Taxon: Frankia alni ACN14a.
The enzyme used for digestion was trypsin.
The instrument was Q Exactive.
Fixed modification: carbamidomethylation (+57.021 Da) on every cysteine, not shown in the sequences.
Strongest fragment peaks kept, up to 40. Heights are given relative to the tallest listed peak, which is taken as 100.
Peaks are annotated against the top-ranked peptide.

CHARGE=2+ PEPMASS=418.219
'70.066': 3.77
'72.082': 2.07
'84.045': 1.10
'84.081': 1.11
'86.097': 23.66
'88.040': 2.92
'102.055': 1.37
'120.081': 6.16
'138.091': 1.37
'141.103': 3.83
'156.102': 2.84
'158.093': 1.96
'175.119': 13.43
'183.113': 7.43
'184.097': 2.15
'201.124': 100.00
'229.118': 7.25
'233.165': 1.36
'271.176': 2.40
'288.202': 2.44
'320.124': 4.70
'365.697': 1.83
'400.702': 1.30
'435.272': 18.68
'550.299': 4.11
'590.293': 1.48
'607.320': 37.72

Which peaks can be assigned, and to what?
175.12 is y1 +R; 288.20 is y2 +I; 435.27 is y3 +F; 550.30 is y4 +D; 607.32 is y5 +G; 229.12 is b2 +DL; 158.09 is y1-NH3; 271.18 is y2-NH3; 590.29 is y5-NH3; 88.04 is a1; 201.12 is a2; 320.12 is internal-GDF; 86.10 is Imm-L/I; 120.08 is Imm-F

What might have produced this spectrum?
DLGDFIR (confidence 0.99)

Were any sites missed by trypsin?
Missed cleavages: none.

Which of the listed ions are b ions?
b2.

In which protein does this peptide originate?
DNA-binding protein (Partial match) (FRAAL0956, Q0RS43), residues 8 to 14.